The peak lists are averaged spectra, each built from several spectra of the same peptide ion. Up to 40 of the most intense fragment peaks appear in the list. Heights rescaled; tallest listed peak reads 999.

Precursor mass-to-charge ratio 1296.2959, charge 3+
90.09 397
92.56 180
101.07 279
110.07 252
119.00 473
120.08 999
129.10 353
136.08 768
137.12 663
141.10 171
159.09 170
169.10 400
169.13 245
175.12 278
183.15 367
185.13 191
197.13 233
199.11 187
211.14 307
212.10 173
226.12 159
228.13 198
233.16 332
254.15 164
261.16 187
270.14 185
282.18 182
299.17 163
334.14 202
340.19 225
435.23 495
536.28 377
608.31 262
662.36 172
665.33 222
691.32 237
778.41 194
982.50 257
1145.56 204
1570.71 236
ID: VCPIETPEGPN[Deamidated]IGLIN[Deamidated]SLSVYAQTNEYGFLETPYR
Estimated probability: 0.20
Also possible: VCPIETPEGPNIGLIN[Deamidated]SLSVYAQTN[Deamidated]EYGFLETPYR - 0.20; VCPIETPEGPN[Deamidated]IGLINSLSVYAQTN[Deamidated]EYGFLETPYR - 0.20; other - 0.40
Fragment assignments under the best match: [(175.12, "y1 +R"), (435.23, "y3 +PY"), (536.28, "y4 +T"), (665.33, "y5 +E"), (778.41, "y6 +L"), (982.50, "y8 +GF"), (1145.56, "y9 +Y"), (340.19, "internal-PIE"), (101.07, "immonium Q"), (120.08, "immonium F"), (136.08, "immonium Y")]

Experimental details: The sample under study is from Escherichia coli. Which fragmentation method? HCD.